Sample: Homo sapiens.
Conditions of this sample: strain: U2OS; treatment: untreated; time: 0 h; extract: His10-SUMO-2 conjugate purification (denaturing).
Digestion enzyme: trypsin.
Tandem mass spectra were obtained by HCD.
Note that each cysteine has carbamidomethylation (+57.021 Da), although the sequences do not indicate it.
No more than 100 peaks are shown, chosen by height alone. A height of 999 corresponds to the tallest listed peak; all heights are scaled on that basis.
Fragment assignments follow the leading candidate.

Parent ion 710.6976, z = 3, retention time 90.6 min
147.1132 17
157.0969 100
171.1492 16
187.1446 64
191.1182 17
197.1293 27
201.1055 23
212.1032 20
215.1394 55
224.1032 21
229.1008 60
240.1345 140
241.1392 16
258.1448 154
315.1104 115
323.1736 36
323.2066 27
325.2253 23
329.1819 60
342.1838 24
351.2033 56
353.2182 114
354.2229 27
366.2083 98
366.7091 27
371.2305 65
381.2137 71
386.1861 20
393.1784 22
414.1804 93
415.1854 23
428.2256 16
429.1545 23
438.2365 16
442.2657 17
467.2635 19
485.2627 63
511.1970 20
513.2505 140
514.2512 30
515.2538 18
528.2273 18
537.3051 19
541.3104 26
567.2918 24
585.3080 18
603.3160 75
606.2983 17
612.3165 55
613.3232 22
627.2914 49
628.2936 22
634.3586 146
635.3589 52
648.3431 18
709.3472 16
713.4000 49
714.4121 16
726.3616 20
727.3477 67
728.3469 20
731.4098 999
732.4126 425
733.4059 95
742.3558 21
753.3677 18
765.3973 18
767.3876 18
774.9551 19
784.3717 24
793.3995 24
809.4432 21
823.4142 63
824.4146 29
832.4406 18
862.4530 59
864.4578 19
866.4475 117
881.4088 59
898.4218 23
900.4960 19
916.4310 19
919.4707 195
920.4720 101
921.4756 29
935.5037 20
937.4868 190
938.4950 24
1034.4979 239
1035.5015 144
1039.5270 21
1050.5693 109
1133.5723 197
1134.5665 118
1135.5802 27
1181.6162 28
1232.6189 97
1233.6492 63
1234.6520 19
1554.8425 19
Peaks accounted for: 147.1132 -> y1, 381.2137 -> y3, 537.3051 -> y5, 634.3586 -> y6, 731.4098 -> y7, 366.2083 -> y7++, 862.4530 -> y8, 919.4707 -> y9, 1034.4979 -> y10, 1133.5723 -> y11, 567.2918 -> y11++, 1232.6189 -> y12, 823.4142 -> y16++, 157.0969 -> b1, 258.1448 -> b2, 371.2305 -> b3, 713.4000 -> y7-H2O, 240.1345 -> b2-H2O, 353.2182 -> b3-H2O, 467.2635 -> b4-H2O, 881.4088 -> b8-NH3, 187.1446 -> internal TI-CO, 197.1293 -> internal TI-H2O, 201.1055 -> internal MP-CO, 212.1032 -> internal NP, 215.1394 -> internal TI, 229.1008 -> internal MP, 315.1104 -> internal PGC, 329.1819 -> internal TIN, 351.2033 -> internal PPGV, 414.1804 -> internal PGCV, 429.1545 -> internal NPGC, 438.2365 -> internal PPGVS, 513.2505 -> internal PGCVV, 585.3080 -> internal PPGVSF, 612.3165 -> internal PGCVVV, 241.1392 -> b2-H2O iso1, 354.2229 -> b3-H2O iso1, 366.7091 -> y7++ iso1, 415.1854 -> internal PGCV iso1, 514.2512 -> internal PGCVV iso1, 515.2538 -> internal PGCVV iso2, 613.3232 -> internal PGCVVV iso1, 635.3589 -> y6 iso1, 732.4126 -> y7 iso1, 920.4720 -> y9 iso1, 921.4756 -> y9 iso2, 1035.5015 -> y10 iso1, 1134.5665 -> y11 iso1
Matches:
#1 [+43.0058]-ITINPGCVVVDGMPPGVSFK | confident
Modifications: carbamylation on the N-terminus
Theoretical neutral mass: 2129.0649 Da
Error: +2.8 ppm
Intensity explained: 74%
From protein: General transcription factor II-I (GTF2I, P78347)
Position in protein: 897-916
Protein's organism: Homo sapiens
Order taken from the database: P5-V8, G16-V17, S18-F19